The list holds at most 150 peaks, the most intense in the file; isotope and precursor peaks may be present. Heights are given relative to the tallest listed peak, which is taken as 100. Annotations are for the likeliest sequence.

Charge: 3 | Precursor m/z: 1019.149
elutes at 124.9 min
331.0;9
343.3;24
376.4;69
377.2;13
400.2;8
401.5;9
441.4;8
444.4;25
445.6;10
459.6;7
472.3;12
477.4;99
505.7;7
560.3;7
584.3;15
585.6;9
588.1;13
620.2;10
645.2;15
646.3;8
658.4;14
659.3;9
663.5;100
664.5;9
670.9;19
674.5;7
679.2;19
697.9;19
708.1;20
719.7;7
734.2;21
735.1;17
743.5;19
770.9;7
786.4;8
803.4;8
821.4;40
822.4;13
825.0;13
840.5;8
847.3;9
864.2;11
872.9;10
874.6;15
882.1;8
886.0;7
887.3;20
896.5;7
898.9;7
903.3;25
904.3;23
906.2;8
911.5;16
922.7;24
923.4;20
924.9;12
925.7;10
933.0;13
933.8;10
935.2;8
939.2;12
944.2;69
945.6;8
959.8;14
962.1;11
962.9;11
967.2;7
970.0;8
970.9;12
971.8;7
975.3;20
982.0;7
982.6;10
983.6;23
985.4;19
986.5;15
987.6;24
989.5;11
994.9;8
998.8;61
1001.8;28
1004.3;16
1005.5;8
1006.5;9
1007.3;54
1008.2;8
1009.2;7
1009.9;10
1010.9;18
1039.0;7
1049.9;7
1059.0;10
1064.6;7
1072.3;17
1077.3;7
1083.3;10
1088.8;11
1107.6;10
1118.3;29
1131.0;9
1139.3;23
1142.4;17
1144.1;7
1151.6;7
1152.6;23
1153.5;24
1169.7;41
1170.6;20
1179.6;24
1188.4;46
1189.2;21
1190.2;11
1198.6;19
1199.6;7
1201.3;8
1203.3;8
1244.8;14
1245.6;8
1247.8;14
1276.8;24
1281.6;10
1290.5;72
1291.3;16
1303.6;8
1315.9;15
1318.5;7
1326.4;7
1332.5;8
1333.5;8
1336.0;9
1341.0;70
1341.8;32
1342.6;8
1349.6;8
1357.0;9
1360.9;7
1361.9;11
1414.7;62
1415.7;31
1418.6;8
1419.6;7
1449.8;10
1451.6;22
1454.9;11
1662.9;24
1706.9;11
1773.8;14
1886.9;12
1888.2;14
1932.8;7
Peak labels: 376.4 -> y1+; 477.4 -> y2+; 663.5 -> y3+; 922.7 -> y6+; 1169.7 -> y8+; 970.9 -> y15++; 1077.3 -> y17++; 343.3 -> b1+; 444.4 -> b2+; 743.5 -> b5+; 903.3 -> b6+; 1244.8 -> b9+; 1414.7 -> b11+; 708.1 -> b11++; 1773.8 -> b14+; 1886.9 -> b15+; 944.2 -> b15++; 987.6 -> b16++; 1118.3 -> b18++; 1290.5 -> b21++; 1341.0 -> b22++; 803.4 -> y5-H2O+; 1064.6 -> y7-H2O+; 1151.6 -> y8-H2O+; 982.6 -> b7-H2O+; 1188.4 -> b20-H2O++; 821.4 -> y5+ or y12++; 1152.6 -> y8-NH3+ or b19-H2O++; 377.2 -> y1+ iso1; 445.6 -> b2+ iso1; 664.5 -> y3+ iso1; 1170.6 -> y8+ iso1; 1245.6 -> b9+ iso1; 1415.7 -> b11+ iso1
Interpretation: (tmt)-ITPSDC(cam)PDEAVDDEISC(cam)TSAWTK(tmt), secure
PTMs: a TMT 6/10/11-plex tag on the N-terminus, carbamidomethylation on C6, carbamidomethylation on C17 and a TMT 6/10/11-plex tag on K23; Chemical formula: C123[13C]8H205N29[15N]2O48S2; Calculated mass: 3054.4204 Da; Explained intensity: 42%; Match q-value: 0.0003; From protein: F/Y-rich N-terminus family protein (PAPYR_6236, A0ABQ8UIT3); Protein positions: 73-95; Protein's organism: Paratrimastix pyriformis; Precursor neutral mass: 3054.425 Da

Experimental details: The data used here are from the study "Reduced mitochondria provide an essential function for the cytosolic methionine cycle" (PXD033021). The origin of the sample is Paratrimastix pyriformis. Sample details: material: cells; tmt channels: differential centrifugation subcellular fractions (LOPIT). Proteins were proteolysed with trypsin. Mass spectrometer Orbitrap Fusion, fragmentation CID. The fragment scans are low resolution (about ±0.5 m/z).